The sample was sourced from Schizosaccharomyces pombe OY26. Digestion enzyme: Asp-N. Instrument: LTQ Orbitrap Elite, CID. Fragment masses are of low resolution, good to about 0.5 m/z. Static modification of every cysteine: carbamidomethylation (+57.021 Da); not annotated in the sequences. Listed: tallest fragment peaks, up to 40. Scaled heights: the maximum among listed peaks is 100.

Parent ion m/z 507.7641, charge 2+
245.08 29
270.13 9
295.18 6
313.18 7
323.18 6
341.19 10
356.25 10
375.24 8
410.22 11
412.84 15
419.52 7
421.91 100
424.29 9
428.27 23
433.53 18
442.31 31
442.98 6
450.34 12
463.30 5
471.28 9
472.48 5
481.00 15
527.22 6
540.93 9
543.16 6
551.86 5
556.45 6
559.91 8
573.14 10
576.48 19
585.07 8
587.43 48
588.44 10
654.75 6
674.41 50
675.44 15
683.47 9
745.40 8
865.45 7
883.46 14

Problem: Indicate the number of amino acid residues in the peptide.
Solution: A total of 10 residues.

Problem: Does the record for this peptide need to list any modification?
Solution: No modifications to list.

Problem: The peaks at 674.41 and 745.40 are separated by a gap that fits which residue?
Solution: Gap: 70.99 | Match: alanine (A) | Residue mass: 71.04

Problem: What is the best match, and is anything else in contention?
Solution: DGPASVRAEL
Reliability: 0.99
Alternative assignments: none

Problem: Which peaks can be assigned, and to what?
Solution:
270.13: b3
313.18: a4
323.18: b4-H2O
341.19: b4
410.22: b5-H2O
421.91: y8²⁺
428.27: b5
442.31: b9²⁺
450.34: y9²⁺
471.28: y4-NH3
527.22: b6
587.43: y5
588.44: y5 13C
674.41: y6
675.44: y6 13C
683.47: b7
745.40: y7
865.45: b9-H2O
883.46: b9

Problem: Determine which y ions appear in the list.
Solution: y5, y6, y7, y8 and y9.

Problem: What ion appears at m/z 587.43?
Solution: What appears at m/z 587.43 is y5, namely the last 5 residues (VRAEL), charge 1+.

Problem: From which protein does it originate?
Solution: Probable 5-methyltetrahydropteroyltriglutamate--homocysteine methyltransferase (met26, Q9UT19), residues 373 to 382.

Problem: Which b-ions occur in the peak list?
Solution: b3, b4, b5, b6, b7 and b9.